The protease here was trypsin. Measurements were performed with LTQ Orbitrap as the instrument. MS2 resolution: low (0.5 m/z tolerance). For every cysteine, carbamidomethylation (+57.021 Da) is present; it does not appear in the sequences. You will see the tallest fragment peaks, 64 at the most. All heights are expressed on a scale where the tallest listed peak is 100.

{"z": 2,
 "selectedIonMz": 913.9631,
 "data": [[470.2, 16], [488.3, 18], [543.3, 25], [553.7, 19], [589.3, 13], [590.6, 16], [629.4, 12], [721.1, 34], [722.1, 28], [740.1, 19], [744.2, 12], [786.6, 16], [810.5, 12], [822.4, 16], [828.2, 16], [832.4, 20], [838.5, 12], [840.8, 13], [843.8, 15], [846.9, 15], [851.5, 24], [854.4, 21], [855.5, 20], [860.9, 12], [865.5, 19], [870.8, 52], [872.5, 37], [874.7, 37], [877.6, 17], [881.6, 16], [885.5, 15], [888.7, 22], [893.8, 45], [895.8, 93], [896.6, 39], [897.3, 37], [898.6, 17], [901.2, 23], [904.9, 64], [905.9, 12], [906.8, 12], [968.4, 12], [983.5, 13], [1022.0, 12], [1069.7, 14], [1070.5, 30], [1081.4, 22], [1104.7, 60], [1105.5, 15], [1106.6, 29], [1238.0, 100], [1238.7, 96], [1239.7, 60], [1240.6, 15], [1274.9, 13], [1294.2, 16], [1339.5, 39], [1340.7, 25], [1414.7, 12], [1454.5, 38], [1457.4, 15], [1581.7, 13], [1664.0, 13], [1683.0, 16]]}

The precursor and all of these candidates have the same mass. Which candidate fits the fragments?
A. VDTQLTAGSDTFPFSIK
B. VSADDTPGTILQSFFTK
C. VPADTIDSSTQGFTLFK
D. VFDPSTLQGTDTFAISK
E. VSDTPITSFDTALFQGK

B, sequence VSADDTPGTILQSFFTK. Matches among the b and y ions: 1 for A, 10 for B, 1 for C, 3 for D and 0 for E.

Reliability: high
Matched peaks: 904.9: precursor-18(2+) | 1339.5: y12 | 1454.5: y13 | 1070.5: b11 | 488.3: b5 | 470.2: b5-18 | 983.5: y8 | 589.3: b6 | 1414.7: b14-18 | 629.4: y5